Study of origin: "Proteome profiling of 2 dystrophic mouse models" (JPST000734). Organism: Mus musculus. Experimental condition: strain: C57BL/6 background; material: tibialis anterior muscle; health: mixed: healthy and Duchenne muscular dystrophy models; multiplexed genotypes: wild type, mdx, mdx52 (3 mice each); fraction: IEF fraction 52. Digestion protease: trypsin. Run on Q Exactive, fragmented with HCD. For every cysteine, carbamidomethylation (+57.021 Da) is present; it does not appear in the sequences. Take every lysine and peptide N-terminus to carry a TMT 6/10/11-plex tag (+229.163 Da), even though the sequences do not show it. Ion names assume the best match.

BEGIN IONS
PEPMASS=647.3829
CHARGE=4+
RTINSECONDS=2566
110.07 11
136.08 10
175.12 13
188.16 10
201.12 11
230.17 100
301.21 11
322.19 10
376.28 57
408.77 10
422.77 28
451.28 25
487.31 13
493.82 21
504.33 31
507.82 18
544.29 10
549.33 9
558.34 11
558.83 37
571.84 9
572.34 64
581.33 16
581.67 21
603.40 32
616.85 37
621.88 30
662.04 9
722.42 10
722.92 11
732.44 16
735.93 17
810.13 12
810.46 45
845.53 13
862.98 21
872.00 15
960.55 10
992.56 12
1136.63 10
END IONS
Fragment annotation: intact tag (230.17), b1 (301.21), y1 (376.28), b4++ (422.77), b5++ (451.28), y2-NH3 (487.31), y2 (504.33), b6++ (507.82), y7++ (558.83), b7++ (572.34), b12+++ (581.33), y13+++ (581.67), y3 (603.40), b8++ (621.88), b14+++ (662.04), y10++ (722.42), y10++ 13C (722.92), y4 (732.44), b10++ (735.93), y5 (845.53), b12-NH3++ (862.98), y13++ (872.00), y6 (960.55), b14++ (992.56)
Plausible peptides:
1. AKGEGIEVLDRDIEVQK: 0.99
PTMs: only the fixed ones
Mass error: +1.1 ppm
Explained intensity: 72%
Bonds covered: 13 of 16
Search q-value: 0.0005
From protein: Liprin-beta-1 (Ppfibp1, Q8C8U0)
Taxon: Mus musculus
Order not fixed by the main ion series: K2-E4, L9-D10